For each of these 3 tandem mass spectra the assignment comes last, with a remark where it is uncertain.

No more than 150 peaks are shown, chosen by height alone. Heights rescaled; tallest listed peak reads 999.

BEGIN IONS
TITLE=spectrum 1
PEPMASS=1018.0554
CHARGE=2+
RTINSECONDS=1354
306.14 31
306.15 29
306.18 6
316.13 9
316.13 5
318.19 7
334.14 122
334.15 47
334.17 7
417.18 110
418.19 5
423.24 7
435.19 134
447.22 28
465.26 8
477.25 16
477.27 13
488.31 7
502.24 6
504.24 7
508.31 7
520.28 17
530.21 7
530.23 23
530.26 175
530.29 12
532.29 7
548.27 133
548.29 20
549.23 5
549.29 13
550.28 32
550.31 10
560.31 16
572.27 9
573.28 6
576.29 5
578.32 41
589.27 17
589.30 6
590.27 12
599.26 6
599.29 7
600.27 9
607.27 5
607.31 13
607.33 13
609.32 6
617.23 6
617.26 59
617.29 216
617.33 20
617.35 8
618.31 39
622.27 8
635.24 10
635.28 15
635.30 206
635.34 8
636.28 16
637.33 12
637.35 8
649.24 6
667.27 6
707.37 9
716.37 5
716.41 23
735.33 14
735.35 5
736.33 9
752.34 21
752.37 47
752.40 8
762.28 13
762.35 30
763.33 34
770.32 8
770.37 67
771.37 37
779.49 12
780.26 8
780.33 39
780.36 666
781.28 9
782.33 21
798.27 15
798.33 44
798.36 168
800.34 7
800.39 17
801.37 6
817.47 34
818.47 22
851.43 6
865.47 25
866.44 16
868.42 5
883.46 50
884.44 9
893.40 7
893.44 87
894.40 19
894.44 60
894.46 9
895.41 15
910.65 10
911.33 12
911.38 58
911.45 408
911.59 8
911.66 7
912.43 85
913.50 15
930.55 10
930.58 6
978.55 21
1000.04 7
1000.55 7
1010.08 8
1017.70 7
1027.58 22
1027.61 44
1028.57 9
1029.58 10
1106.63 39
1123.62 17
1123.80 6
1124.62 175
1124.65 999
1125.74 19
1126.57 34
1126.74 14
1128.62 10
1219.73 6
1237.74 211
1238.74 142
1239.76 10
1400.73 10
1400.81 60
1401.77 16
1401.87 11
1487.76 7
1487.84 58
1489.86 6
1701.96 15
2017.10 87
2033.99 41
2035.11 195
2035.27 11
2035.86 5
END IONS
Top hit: [Carbamidomethyl]-FETLSYLPPLTVEDLLK, probability 0.70
Peak assignments:
306.14  a2
316.13  b2-H2O
334.14  b2
417.18  b3-H2O
435.19  b3
477.27  int. LSYL
488.31  y4
508.31  int. PPLTV
520.28  a4
530.26  b4-H2O
548.27  b4
607.31  a5
617.29  b5-H2O
617.35  y5
635.30  b5
637.35  int. PPLTVE
716.41  y6
770.37  a6
771.37  a6 M+1
780.36  b6-H2O
798.36  b6
817.47  y7
818.47  y7 M+1
883.46  a7
893.44  b7-H2O
894.44  b7-H2O M+1
911.45  b7
930.55  y8
1027.61  y9
1106.63  y10-H2O
1124.65  y10
1219.73  y11-H2O
1237.74  y11
1238.74  y11 M+1
1400.73  b12-H2O
1400.81  y12
1487.84  y13
1701.96  y15

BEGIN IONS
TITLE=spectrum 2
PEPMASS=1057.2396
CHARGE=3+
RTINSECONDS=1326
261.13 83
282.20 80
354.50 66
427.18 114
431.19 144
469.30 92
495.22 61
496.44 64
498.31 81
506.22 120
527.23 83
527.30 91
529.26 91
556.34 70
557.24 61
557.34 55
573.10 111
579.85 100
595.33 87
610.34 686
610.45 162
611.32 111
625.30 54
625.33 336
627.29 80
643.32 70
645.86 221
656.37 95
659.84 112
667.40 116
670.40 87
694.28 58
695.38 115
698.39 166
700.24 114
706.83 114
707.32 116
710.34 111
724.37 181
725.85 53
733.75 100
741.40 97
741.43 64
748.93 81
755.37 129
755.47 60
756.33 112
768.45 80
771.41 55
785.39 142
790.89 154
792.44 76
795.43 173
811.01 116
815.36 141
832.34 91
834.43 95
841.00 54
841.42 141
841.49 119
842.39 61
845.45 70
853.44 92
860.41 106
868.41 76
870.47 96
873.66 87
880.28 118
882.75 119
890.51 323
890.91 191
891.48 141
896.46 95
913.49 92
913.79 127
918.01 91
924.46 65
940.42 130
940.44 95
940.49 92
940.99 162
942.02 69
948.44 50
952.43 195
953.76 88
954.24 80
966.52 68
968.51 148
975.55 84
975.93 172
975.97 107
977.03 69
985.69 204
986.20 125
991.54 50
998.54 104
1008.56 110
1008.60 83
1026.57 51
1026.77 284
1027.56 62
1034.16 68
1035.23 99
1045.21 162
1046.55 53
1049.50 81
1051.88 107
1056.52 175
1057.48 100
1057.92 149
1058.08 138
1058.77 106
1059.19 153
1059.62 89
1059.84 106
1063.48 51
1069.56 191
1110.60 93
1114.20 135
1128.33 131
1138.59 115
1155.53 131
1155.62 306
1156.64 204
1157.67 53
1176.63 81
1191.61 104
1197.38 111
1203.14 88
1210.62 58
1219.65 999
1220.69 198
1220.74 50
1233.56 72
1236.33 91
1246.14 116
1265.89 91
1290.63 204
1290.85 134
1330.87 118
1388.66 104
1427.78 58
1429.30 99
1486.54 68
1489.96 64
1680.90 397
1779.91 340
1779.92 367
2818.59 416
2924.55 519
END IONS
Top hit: LVTELNAATLEPDVDVVVAPPFIYIDQVK isolated at M+1, probability 0.60
Peak assignments:
427.18  int. PDVD
556.34  b5
557.34  b5 M+1
610.34  y10 2+
645.86  y11 2+
695.38  y12 2+
724.37  b7-NH3
741.40  b7
795.43  b8-NH3
896.46  b9-NH3
913.49  b9
998.54  y18-H2O 2+
1008.56  b10-H2O
1026.57  b10
1138.59  b11-NH3
1155.62  b11
1156.64  b11 M+1
1219.65  y10
1680.90  b16
1779.92  b17

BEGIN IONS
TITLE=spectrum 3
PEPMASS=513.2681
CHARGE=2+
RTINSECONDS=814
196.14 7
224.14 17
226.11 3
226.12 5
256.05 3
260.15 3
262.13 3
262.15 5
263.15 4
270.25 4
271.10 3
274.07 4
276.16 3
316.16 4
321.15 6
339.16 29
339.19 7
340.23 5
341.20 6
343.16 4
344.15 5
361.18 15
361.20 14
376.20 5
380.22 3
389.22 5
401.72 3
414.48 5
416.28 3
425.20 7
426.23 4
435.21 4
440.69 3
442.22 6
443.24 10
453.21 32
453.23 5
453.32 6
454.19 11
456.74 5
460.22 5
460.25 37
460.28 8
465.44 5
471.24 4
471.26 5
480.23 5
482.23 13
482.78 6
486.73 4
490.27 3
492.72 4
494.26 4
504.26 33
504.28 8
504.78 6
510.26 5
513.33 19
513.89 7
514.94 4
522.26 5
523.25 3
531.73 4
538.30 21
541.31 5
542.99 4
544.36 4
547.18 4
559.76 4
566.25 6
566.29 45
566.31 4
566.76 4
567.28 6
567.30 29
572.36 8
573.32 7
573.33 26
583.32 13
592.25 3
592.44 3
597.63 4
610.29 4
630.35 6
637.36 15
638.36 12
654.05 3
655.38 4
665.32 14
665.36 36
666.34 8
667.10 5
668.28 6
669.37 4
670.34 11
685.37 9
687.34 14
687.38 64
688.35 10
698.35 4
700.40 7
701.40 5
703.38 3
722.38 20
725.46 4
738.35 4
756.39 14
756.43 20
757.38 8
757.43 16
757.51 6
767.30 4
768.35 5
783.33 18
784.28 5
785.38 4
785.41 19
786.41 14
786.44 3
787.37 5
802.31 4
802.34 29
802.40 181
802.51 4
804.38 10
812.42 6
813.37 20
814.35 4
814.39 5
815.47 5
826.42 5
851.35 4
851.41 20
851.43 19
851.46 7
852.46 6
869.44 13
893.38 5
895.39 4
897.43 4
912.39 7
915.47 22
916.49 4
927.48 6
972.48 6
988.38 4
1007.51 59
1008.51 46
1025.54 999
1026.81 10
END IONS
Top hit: no confident match

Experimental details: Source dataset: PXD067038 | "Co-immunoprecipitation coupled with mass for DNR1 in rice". The sample was prepared from Oryza sativa. Proteins were cut into peptides with trypsin. Precursors were fragmented using CID; instrument: autoflex.